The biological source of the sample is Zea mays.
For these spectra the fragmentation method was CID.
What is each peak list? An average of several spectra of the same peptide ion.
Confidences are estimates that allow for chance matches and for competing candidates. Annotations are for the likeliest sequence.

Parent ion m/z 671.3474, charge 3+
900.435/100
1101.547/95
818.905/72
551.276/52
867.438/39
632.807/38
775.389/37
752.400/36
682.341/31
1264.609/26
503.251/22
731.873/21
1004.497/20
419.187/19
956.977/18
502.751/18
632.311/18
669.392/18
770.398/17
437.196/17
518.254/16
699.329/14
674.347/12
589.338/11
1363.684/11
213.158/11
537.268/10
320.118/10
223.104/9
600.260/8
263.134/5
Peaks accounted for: [(900.44, "y15^2+"), (1101.55, "y9"), (818.91, "y14^2+"), (551.28, "y9^2+"), (867.44, "y7"), (632.81, "y10^2+"), (775.39, "y13^2+"), (752.40, "y6"), (682.34, "y11^2+"), (1264.61, "y10"), (503.25, "y8^2+ isotope"), (731.87, "y12^2+"), (1004.50, "y8"), (956.98, "y16^2+"), (502.75, "y8^2+"), (437.20, "internal YSSV"), (589.34, "y5"), (1363.68, "y11"), (213.16, "b2"), (263.13, "internal VY")]
What it could be:
1. VLYSSVVYPHN(deam)YGFIPR [99%]
PTMs: deamidation on N11 | Chemical formula: C97H138N22O25 | Share of listed intensity explained: 82% | Bond coverage: 12 of 16 | Stretches of unproven order: G13-R17